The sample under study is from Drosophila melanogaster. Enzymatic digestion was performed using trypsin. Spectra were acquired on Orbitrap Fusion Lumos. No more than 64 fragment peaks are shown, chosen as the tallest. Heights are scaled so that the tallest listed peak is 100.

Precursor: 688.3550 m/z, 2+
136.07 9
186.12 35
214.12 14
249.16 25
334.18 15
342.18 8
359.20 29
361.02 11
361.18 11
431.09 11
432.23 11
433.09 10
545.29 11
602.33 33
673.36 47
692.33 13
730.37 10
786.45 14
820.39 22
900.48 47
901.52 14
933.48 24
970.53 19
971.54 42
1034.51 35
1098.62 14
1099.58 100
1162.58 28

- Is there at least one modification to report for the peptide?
  Yes. Modification entry: oxidation on M7.

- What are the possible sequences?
  NVQTLQM(ox)IAGER (0.99)

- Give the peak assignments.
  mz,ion
186.12,a2+
214.12,b2+
342.18,b3+
361.18,y3+
432.23,y4+
692.33,y6+
820.39,y7+
933.48,y8+
970.53,y9-CH4SO+
1162.58,y10+